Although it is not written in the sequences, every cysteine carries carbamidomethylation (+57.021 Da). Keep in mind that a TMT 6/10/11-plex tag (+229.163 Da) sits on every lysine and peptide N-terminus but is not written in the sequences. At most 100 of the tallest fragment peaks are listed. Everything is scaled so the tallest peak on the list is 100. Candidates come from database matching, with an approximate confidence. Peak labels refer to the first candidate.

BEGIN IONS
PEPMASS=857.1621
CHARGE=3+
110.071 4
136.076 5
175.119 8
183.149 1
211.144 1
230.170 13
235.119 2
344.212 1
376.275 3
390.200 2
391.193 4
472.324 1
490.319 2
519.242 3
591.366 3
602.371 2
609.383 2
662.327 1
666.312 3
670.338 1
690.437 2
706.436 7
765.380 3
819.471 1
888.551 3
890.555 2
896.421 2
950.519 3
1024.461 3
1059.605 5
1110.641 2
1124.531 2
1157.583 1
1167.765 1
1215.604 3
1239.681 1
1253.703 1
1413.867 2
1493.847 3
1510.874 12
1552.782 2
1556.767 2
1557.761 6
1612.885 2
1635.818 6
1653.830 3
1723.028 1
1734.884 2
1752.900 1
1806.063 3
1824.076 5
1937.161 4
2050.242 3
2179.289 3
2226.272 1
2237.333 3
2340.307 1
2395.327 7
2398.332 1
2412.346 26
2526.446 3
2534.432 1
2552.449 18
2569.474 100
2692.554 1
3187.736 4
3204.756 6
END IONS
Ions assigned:
175.119	y1
230.170	whole tag
344.212	b1
391.193	y3
1059.605	y9
1493.847	b10-NH3
1510.874	b10
1723.028	b12
1752.900	y16-NH3
1806.063	b13-H2O
1824.076	b13
1937.161	b14
2050.242	b15
2179.289	b16
2226.272	y18
2569.474	p
Top hit: NVKGPVREGDVLTLLESER (0.90)
Bond coverage: 8 of 18 | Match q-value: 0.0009 | Measured neutral mass: 2568.464 Da | Residues whose order the peaks leave open: V2-D10, V11-L12, S17-E18

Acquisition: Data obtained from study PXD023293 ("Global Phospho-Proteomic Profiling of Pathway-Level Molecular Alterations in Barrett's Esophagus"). Sampled organism(s): Homo sapiens. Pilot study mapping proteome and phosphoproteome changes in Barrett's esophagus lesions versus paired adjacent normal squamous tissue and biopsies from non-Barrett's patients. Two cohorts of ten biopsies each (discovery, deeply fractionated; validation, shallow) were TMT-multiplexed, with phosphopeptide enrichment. Recorded for this sample: material: esophageal biopsy; multiplexed: Barrett's esophagus, paired adjacent normal and non-Barrett's control biopsies. Proteins were proteolysed with trypsin. Mass spectrometer: Q Exactive HF-X. The software merged each recognised isotope cluster into one peak at charge 1.